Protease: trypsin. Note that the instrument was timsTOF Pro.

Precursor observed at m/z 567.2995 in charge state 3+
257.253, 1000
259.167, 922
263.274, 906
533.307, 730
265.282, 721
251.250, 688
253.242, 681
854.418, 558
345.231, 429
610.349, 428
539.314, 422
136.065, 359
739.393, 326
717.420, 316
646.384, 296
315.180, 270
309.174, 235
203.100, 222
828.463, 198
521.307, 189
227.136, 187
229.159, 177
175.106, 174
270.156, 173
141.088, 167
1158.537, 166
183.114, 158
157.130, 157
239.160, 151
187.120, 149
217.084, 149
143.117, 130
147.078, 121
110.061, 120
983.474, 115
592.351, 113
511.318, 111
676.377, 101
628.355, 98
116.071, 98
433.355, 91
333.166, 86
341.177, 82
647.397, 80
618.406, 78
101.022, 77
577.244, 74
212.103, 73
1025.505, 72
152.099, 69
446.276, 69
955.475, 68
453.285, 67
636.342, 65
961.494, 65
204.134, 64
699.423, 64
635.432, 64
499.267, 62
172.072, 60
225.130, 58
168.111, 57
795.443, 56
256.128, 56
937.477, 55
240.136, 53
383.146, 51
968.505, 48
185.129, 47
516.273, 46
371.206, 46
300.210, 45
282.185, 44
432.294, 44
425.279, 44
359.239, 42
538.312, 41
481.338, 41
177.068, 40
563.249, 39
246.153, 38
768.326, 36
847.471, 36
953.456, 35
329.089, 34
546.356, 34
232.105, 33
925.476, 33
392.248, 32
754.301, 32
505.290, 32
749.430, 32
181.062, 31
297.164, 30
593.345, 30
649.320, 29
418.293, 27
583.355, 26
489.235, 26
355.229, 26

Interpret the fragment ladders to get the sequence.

The precursor at m/z 567.2995 with charge 3+ has a neutral mass of 1698.877 Da.

y series | from C-terminus | start H2O + H+ (19.018):
y2 246.153: +227.135 = possibly A + R, or L/I + N, or Q + V
y3 359.239: +113.086 = L/I
y4 446.276: +87.037 = S
y5 533.307: +87.031 = S
y6 646.384: +113.077 = L/I
y7 717.420: +71.036 = A
y9 961.494: +244.074 = possibly D + E, or M(+15.99) + P
The whole peptide (MH+) lies 738.39 above the last y ion, matching a gap (residues unknown)

b-ion series, N-terminus onward, starting at 1.007 (a proton):
b2 539.314: +538.307 = possibly A + Y, or F + S, or H + P, after taking off the terminal +304.21
b3 610.349: +71.035 = A
b4 739.393: +129.044 = E
b5 854.418: +115.025 = D
b6 983.474: +129.056 = E

Reading, N- to C-terminus: [gap 538.307]AEDEALSSL[gap 227.135] (unresolved stretches are given as masses). Read L as L or I.

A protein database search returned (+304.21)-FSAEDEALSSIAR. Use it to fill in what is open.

The gap of 538.307 is (+304.21)-FS, calculated 538.308.
The gap of 227.135 is AR, calculated 227.138.
Its calculated mass is 1698.875 Da, and the precursor gives 1698.877.

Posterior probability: 0.99
Identified fragments:
y2	246.153
y6-NH3^2	315.180
y3	359.239
y4	446.276
a2	511.318
y5-NH3	516.273
b2-H2O	521.307
y5	533.307
b2	539.314
b3-H2O	592.351
b3	610.349
y6	646.384
y7-H2O	699.423
y7	717.420
b4	739.393
y8-H2O	828.463
b5	854.418
y9	961.494
b6	983.474